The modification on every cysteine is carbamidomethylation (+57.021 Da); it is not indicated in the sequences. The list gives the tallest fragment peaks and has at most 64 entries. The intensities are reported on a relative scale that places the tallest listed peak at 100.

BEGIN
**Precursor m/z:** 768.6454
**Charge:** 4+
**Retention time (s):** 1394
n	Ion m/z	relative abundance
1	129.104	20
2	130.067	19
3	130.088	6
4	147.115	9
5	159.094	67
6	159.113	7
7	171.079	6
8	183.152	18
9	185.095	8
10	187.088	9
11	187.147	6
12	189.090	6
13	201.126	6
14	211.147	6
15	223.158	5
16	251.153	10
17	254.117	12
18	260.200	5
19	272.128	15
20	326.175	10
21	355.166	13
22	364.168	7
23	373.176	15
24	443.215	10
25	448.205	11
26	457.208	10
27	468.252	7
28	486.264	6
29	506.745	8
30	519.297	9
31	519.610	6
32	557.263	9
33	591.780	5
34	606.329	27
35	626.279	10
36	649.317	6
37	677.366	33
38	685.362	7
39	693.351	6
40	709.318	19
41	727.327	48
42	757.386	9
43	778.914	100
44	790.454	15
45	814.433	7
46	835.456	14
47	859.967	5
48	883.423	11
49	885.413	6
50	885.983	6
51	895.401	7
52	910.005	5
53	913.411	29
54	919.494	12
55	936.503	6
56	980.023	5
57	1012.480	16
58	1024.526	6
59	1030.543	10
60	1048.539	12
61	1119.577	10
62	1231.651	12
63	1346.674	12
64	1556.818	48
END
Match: HLCTNTWVTSTTIPIDTEEERPVMLK [0.90]
Modified residues: only the fixed ones; Calculated monoisotopic mass: 3070.5104 Da; Error: +13.7 ppm; Explained intensity: 67%; Source protein: Inositol 1,4,5-trisphosphate-gated calcium channel ITPR2 (Itpr2, Q9Z329); Residues: 391-416; Organism: Mus musculus; Stretches of unproven order: H1-L2, C3-N5, P14-I15, T17-M24
Assigned peaks: 778.914: y13^2; 159.094: imm(W); 1556.818: y13; 727.327: b6; 913.411: b7; 129.104: y1-18; 709.318: b6-18; 183.152: int. IP-28; 1012.480: b8; 835.456: y14^2; 355.166: b6-18^2; 1346.674: y11; 1231.651: y10; 448.205: b7-18^2; 457.208: b7^2; 251.153: b2; 626.279: b5; 326.175: int. PID; 1030.543: y18^2; 557.263: b9^2; 147.115: y1; 506.745: b8^2; 364.168: b6^2; 895.401: b7-18; 189.090: int. TS; 936.503: y16^2; 885.413: a7; 201.126: int. VT; 1024.526: precursor^3; 885.983: y15^2; 519.610: y13^3; 171.079: int. TS-18; 211.147: int. IP; 130.088: y1-17; 223.158: a2; 591.780: b10-18^2; 980.023: y17^2; 260.200: y2

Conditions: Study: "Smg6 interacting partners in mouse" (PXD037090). Origin (species): Mus musculus. Experimental condition: material: testis lysate; treatment: immunoprecipitation with anti-SMG7. Digestion was done with trypsin. The mass spectrometer used was LTQ Orbitrap Elite, with HCD as the fragmentation method.